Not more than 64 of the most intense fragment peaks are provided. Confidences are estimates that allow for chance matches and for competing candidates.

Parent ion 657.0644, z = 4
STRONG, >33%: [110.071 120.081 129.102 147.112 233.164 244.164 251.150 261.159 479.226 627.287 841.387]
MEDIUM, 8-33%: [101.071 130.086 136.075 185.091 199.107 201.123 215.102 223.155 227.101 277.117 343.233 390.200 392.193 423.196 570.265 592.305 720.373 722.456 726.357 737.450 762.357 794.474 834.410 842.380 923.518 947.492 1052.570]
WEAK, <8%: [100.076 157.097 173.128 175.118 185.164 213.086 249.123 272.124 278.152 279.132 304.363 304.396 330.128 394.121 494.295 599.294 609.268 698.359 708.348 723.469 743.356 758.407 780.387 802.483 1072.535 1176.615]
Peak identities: 147.112: y1 | 278.152: y2 | 392.193: y4 | 479.226: y5 | 592.305: y6 | 720.373: y7 | 834.410: y8 | 947.492: y9 | 251.150: b2 | 423.196: b4 | 570.265: b5 | 627.287: b6 | 726.357: b7 | 841.387: b8 | 129.102: y1-H2O | 130.086: y1-NH3 | 609.268: b6-H2O | 708.348: b7-H2O | 223.155: a2 | 599.294: a6 | 698.359: a7 | 157.097: int GV | 173.128: int LS-CO | 185.091: int DP-CO | 199.107: int PE-CO | 201.123: int LS | 213.086: int DP | 215.102: int VD | 227.101: int PE | 272.124: int GVD | 101.071: Imm-Q | 110.071: Imm-H | 120.081: Imm-F
Peptide call: HLGDFGVDPESASHTQINQLSGGMK
Est. probability: 0.99
Mods: none | Mass error: -0.2 ppm | Intensity explained: 59% | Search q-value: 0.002 | Precursor neutral mass: 2624.228 Da

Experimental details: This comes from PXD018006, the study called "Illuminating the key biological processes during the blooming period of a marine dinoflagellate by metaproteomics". Species sampled: Prorocentrum donghaiense. Experimental condition: material: cells (field phytoplankton); setting: coastal sea, dinoflagellate bloom area; extract: tryptic peptides, high-pH reversed-phase fraction. Digested with trypsin. For these measurements the instrument was Q Exactive HF and fragmentation was done by HCD.